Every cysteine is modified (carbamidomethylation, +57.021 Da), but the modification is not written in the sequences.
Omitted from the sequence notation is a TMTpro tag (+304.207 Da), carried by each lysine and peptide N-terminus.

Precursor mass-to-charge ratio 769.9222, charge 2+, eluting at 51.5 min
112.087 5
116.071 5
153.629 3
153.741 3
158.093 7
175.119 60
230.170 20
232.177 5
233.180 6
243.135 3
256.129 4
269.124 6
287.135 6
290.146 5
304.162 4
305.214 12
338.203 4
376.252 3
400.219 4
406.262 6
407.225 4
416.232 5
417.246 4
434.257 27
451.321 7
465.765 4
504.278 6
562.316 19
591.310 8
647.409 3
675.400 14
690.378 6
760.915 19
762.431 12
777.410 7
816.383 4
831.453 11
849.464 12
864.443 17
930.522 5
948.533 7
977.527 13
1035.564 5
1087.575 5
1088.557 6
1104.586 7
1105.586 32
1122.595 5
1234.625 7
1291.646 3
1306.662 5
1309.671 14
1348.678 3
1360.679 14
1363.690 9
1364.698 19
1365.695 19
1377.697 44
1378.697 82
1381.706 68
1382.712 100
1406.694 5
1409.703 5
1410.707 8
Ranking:
- EQLSSVSSLER, probability 0.70
- EQLSSVSSIER, probability 0.25
These differ only by I and L, which have the same mass.
Precursor neutral mass: 1537.830 Da
Peak labels, taking the likeliest candidate: imm R-17 (112.09) | y1-17 (158.09) | y1 (175.12) | internal-LE (243.14) | y2-17 (287.14) | y2 (304.16) | intact tag (305.21) | y3-17 (400.22) | a1 (406.26) | y3 (417.25) | b1 (434.26) | y4 (504.28) | b2 (562.32) | y5 (591.31) | a3 (647.41) | b3 (675.40) | y6 (690.38) | precursor-18^2 (760.92) | b4 (762.43) | y7 (777.41) | b5-18 (831.45) | b5 (849.46) | y8 (864.44) | b6-18 (930.52) | b6 (948.53) | y9 (977.53) | b7 (1035.56) | y10-18 (1087.58) | y10-17 (1088.56) | b8-18 (1104.59) | y10 (1105.59) | b8 (1122.60)

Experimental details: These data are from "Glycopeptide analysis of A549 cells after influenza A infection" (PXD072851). Experimental condition: organism: Homo sapiens; influenza A virus; strain: A549; material: cells; fraction: F14. Enzymatic digestion was performed using trypsin. The peptide ions were fragmented by HCD.